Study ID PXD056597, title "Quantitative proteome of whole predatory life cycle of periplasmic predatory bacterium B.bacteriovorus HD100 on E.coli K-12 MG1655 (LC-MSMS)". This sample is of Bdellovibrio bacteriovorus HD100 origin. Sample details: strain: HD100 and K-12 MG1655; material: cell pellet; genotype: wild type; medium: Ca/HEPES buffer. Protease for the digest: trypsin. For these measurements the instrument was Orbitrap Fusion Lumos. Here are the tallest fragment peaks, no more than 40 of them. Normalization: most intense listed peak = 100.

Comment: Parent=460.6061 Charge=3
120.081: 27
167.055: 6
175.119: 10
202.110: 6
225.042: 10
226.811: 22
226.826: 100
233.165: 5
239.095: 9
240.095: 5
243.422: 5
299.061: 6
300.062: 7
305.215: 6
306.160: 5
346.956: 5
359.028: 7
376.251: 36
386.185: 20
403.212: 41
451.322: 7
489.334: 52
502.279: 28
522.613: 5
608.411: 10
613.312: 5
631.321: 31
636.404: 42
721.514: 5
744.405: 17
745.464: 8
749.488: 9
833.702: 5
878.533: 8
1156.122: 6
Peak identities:
120.081: imm(F)
175.119: y(1)
202.110: y(3)++
305.215: tag ion
306.160: y(2)
376.251: b(1)
386.185: y(3)-NH3
403.212: y(3)
489.334: b(2)
502.279: y(4)
608.411: a(3)
613.312: y(5)-H2O
631.321: y(5)
636.404: b(3)
744.405: y(6)
749.488: b(4)
878.533: b(5)
Proposed sequence: (+304.21)-AIFLEVPMR
Posterior probability: 0.99
Modifications: a TMTpro tag on the N-terminus
Formula: C58[13C]7H107N13[15N]2O15S
Calculated monoisotopic mass: 1378.7967 Da
Mass error: -0.2 ppm
Backbone bonds with an ion: 8 of 8
Protein's organism: Bdellovibrio bacteriovorus
Observed mass: 1378.796 Da
Order not shown by the fragments: none